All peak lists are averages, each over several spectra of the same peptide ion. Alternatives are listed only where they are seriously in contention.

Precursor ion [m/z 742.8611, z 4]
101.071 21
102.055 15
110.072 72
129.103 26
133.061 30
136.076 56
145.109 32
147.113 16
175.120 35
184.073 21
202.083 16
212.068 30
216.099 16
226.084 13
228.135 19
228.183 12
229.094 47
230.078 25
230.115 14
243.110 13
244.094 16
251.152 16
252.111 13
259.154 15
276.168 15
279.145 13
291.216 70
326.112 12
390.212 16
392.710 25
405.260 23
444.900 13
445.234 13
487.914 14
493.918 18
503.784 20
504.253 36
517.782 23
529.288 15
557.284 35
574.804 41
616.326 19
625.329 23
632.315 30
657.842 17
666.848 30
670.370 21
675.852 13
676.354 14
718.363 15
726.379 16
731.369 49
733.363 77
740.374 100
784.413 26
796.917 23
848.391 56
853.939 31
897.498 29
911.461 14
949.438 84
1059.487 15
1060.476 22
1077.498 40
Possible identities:
#1 [iTRAQ4plex]-STSHINLHNTTEINNAQTDTQNNTR (very high)
Mods: an iTRAQ 4-plex tag on the N-terminus
Bonds covered: 20 of 24
Residues the ladder does not order: S1-H4, N15-A16
Matched peaks:
101.071 21 immonium Q
102.055 15 immonium E
110.072 72 immonium H
129.103 26 ?
133.061 30 ?
136.076 56 ?
145.109 32 cleaved tag
147.113 16 ?
175.120 35 y1
184.073 21 ?
202.083 16 ?
212.068 30 ?
216.099 16 NT internal
226.084 13 ?
228.135 19 IN internal
228.183 12 ?
229.094 47 NN internal
230.078 25 ?
230.115 14 QT internal
243.110 13 QN internal
244.094 16 ?
251.152 16 HI internal
252.111 13 HN internal
259.154 15 ?
276.168 15 y2
279.145 13 b4 2+
291.216 70 ?
326.112 12 ?
390.212 16 y3
392.710 25 b6 2+
405.260 23 ?
444.900 13 ?
445.234 13 TTEI internal
487.914 14 ?
493.918 18 b12 3+
503.784 20 ?
504.253 36 y4
517.782 23 b8 2+
529.288 15 a4
557.284 35 b4
574.804 41 b9 2+
616.326 19 b10-H2O 2+
625.329 23 b10 2+
632.315 30 y5
657.842 17 ?
666.848 30 b11-H2O 2+
670.370 21 b5
675.852 13 b11 2+
676.354 14 b11 2+ isotope
718.363 15 ?
726.379 16 ?
731.369 49 b12-H2O 2+
733.363 77 y6
740.374 100 b12 2+
784.413 26 b6
796.917 23 b13 2+
848.391 56 y7
853.939 31 b14 2+
897.498 29 b7
911.461 14 ?
949.438 84 y8
1059.487 15 y9-H2O
1060.476 22 y9-NH3
1077.498 40 y9

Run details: Organism(s): Plasmodium falciparum. These are HCD spectra.